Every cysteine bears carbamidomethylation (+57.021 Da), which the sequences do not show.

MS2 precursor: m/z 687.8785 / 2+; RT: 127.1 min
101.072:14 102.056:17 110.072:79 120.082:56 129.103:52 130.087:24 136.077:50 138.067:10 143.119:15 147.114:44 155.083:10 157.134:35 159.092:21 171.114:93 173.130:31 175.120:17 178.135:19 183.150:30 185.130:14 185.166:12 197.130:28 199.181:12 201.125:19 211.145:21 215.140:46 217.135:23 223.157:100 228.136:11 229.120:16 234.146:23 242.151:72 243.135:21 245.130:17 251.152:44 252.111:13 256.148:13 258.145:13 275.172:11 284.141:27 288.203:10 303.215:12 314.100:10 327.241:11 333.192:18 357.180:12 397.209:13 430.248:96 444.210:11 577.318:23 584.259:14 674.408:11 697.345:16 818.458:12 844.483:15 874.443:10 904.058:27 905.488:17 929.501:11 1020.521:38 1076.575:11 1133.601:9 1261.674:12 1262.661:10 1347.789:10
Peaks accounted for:
147.114: y1 +K
333.192: y2 +W
430.248: y3 +P
577.318: y4 +F
818.458: y7 +GLA
905.488: y8 +S
1020.521: y9 +D
1133.601: y10 +I
1261.674: y12 +GA
171.114: b2 +IG
242.151: b3 +A
129.103: y1-H2O
130.087: y1-NH3
143.119: a2
258.145: int(SGL)
357.180: int(GAID)
120.082: immonium F
159.092: immonium W
Candidates:
1. IGAIDSGLAFPWK (near certain)
Molecular formula: C66H99N15O17 | Theoretical neutral mass: 1373.7343 Da | Mass error: +5.9 ppm | Explained intensity: 39% | Cleavages seen: 10 of 12 | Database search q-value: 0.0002 | Protein match: Phosphatidylinositol 4-kinase (CAALFM_C105980WA, Q5AA37) | Protein's organism: Candida albicans | Order taken from the database: G7-A9

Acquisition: The sample was prepared from Candida albicans. Sample conditions: material: isolated mitochondria; extract: FASP trypsin digest. The enzyme used for digestion was trypsin. Instrument: LTQ Orbitrap Elite (fragmentation by HCD).